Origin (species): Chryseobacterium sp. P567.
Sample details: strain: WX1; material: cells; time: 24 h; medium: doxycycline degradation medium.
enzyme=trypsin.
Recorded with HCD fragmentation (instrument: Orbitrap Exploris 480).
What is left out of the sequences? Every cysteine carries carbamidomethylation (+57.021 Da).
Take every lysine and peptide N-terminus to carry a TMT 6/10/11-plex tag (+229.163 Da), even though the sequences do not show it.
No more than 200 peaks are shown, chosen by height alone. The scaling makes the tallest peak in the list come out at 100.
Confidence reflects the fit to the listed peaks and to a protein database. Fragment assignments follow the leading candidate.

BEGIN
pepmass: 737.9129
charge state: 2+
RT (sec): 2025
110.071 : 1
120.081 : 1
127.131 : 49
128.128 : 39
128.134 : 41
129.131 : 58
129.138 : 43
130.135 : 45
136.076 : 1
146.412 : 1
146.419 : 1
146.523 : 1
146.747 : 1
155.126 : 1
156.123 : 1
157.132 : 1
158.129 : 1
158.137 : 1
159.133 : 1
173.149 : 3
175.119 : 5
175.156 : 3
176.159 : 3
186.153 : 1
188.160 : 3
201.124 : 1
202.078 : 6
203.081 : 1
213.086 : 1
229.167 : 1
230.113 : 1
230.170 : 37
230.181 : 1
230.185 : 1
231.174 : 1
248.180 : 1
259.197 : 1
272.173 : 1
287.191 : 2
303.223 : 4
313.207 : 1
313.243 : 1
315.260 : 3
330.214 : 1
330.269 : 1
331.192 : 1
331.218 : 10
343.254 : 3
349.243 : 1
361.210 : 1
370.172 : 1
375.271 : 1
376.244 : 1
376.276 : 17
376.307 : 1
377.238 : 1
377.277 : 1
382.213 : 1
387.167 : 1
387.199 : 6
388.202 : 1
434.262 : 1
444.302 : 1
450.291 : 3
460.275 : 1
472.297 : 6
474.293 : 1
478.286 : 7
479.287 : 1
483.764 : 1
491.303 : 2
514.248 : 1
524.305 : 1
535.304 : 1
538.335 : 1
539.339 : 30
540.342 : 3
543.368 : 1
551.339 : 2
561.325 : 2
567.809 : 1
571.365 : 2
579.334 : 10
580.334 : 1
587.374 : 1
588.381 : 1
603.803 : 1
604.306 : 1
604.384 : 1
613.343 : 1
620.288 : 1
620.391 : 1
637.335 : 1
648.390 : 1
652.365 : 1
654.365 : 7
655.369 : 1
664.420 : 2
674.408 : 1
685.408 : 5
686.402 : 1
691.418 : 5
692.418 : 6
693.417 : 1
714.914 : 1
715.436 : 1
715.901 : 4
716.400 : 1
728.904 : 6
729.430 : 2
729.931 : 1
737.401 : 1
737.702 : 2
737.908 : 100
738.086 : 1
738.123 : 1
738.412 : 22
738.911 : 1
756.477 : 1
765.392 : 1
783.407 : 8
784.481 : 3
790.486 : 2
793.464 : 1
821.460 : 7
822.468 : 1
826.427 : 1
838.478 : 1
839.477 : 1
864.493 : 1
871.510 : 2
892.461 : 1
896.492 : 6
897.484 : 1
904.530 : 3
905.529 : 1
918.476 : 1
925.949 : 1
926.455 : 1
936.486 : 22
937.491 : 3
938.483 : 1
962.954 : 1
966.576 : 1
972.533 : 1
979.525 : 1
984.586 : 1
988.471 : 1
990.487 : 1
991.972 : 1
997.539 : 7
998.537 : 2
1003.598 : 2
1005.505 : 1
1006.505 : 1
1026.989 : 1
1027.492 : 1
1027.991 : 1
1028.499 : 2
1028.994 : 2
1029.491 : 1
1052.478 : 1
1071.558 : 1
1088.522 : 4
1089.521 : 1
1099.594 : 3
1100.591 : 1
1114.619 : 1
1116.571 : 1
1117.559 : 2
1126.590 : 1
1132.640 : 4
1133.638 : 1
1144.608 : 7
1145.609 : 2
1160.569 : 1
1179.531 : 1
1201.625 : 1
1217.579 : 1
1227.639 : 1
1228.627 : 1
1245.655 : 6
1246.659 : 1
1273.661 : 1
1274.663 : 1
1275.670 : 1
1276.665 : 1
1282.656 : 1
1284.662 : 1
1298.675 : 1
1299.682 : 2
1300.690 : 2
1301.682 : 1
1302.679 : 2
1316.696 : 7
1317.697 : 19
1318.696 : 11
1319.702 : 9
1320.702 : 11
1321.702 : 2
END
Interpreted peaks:
m/z 737.908: p 2+
m/z 129.131: reporter ion
m/z 127.131: reporter ion
m/z 130.135: reporter ion
m/z 129.138: reporter ion
m/z 128.134: reporter ion
m/z 128.128: reporter ion
m/z 230.170: whole tag
m/z 539.339: y2
m/z 738.412: p 2+ isotope
m/z 936.486: b6
m/z 376.276: y1
m/z 331.218: b1
m/z 579.334: b3
m/z 783.407: y4
m/z 1144.608: y7
m/z 821.460: b5
m/z 654.365: y3
m/z 478.286: b2
m/z 997.539: y6
m/z 896.492: y5
m/z 692.418: b4
m/z 728.904: p-H2O 2+
m/z 303.223: a1
m/z 937.491: b6 isotope
m/z 450.291: a2
m/z 540.342: y2 isotope
m/z 551.339: a3
m/z 561.325: b3-H2O
m/z 1145.609: y7 isotope
m/z 664.420: a4
m/z 998.537: y6 isotope
m/z 738.911: p 2+ 2nd isotope
m/z 231.174: whole tag isotope
m/z 674.408: b4-H2O
m/z 918.476: b6-H2O
m/z 793.464: a5
m/z 822.468: b5 isotope
m/z 120.081: immonium F
m/z 136.076: immonium Y
m/z 580.334: b3 isotope
m/z 655.369: y3 isotope
m/z 479.287: b2 isotope
m/z 377.277: y1 isotope
m/z 765.392: y4-H2O
m/z 460.275: b2-H2O
m/z 693.417: b4 isotope
m/z 637.335: y3-NH3
m/z 1126.590: y7-H2O
m/z 979.525: y6-H2O
Candidate peptides:
* TFTLEDYK: 99%
Modifications: only the fixed ones
Molecular formula: C63[13C]8H109N11[15N]2O20
Monoisotopic mass: 1473.8121 Da
Mass error: -0.6 ppm
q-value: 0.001
Neutral mass: 1473.811 Da